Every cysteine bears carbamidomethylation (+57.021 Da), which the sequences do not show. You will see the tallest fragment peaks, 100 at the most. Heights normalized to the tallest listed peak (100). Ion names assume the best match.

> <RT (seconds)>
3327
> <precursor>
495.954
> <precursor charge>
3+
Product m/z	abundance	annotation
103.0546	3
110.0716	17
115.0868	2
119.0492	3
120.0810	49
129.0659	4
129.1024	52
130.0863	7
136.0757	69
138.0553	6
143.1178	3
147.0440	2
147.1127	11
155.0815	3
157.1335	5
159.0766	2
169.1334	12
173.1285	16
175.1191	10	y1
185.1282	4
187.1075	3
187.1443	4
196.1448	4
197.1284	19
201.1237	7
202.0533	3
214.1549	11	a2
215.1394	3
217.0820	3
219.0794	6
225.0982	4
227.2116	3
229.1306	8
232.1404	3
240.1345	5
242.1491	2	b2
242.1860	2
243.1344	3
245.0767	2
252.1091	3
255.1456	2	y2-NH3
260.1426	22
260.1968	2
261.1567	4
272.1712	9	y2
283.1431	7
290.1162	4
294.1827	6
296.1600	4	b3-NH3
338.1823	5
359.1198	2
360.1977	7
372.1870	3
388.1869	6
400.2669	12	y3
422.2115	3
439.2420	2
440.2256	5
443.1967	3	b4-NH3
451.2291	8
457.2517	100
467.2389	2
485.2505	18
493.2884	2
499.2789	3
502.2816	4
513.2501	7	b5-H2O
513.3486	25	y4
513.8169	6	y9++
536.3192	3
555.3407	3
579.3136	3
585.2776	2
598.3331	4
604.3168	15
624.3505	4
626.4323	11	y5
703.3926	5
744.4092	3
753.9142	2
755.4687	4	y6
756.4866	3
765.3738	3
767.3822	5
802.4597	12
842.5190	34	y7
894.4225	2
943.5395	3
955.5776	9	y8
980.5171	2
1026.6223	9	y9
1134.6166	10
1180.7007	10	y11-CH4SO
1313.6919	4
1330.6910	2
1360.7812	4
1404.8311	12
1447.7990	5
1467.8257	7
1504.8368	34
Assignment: QIAM[Oxidation]ALSEILKPR
Certainty: 0.99
Lower-ranked matches: none close
Modified residues: oxidation on M4; Calculated mass: 1484.8385 Da; Share of listed intensity explained: 19%; Neutral mass: 1484.840 Da; Order not shown by the fragments: Q1-I2, A3-M4

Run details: The material is from Candida albicans. The sample: strain: T0; genotype: wild type; material: cells; medium: YPD; time: exponential phase (OD 1.0-1.5). The protein sample was treated with trypsin for digestion. Data acquired on Q Exactive.